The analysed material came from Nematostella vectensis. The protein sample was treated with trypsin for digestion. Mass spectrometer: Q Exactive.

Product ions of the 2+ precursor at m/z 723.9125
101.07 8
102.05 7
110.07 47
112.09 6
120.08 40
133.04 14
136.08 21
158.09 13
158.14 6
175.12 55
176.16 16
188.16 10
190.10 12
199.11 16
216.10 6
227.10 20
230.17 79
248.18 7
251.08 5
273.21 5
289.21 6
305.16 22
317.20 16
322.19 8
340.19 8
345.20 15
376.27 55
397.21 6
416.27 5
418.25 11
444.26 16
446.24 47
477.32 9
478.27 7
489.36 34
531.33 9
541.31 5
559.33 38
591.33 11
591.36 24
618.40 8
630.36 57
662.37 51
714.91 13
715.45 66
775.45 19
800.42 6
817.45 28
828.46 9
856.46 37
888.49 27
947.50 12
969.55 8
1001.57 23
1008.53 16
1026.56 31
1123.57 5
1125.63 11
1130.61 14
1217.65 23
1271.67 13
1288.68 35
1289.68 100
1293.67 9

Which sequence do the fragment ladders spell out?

Since the precursor at m/z 723.9125 has charge 2+, its neutral mass is 1445.810 Da.

y series read C-terminus first; origin at water plus a proton (19.018):
y1 175.12: +156.10 = R
y2 322.19: +147.07 = F
y4 478.27: +156.08 = a gap, perhaps G + V
y5 591.36: +113.09 = L/I
y7 817.45: +226.09 = a gap, perhaps E + P
y8 888.49: +71.04 = A
y9 1001.57: +113.08 = L/I
y10 1130.61: +129.04 = E
Last y -> MH+ (whole peptide): 316.21 = S with the terminal +229.16

The b series is read from the N-terminus and starts from a proton (1.007):
b1 317.20: +316.19 = S with the terminal +229.16
b2 446.24: +129.04 = E
b3 559.33: +113.09 = L/I
b4 630.36: +71.03 = A
b6 856.46: +226.10 = a gap, perhaps E + P
b7 969.55: +113.09 = L/I
b8 1026.56: +57.01 = G
b9 1125.63: +99.07 = V
Mass difference, last b ion to MH+ minus H2O: 303.18 = a gap, perhaps F + R

What the steps support is [TMT6plex]-SELA{226.10}LGVFR; they leave the rest open. L = Leu or Ile.

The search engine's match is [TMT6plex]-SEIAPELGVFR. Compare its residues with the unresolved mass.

PE accounts for the 226.10 gap (calc. 226.095).
Total: 1445.808 Da calculated, 1445.810 Da from the precursor.

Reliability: 99%
Fragment annotation:
| m/z | ion |
|---|---|
| 102.05 | imm(E) |
| 112.09 | imm(R-NH3) |
| 120.08 | imm(F) |
| 158.09 | y1-NH3 |
| 175.12 | y1 |
| 199.11 | int(PE-CO) |
| 227.10 | int(PE) |
| 230.17 | intact tag |
| 289.21 | a1 |
| 305.16 | y2-NH3 |
| 317.20 | b1 |
| 322.19 | y2 |
| 340.19 | int(PEL) |
| 397.21 | int(PELG) |
| 418.25 | a2 |
| 446.24 | b2 |
| 478.27 | y4 |
| 531.33 | a3 |
| 541.31 | b3-H2O |
| 559.33 | b3 |
| 591.36 | y5 |
| 630.36 | b4 |
| 714.91 | p-H2O++ |
| 800.42 | y7-NH3 |
| 817.45 | y7 |
| 828.46 | a6 |
| 856.46 | b6 |
| 888.49 | y8 |
| 969.55 | b7 |
| 1001.57 | y9 |
| 1026.56 | b8 |
| 1125.63 | b9 |
| 1130.61 | y10 |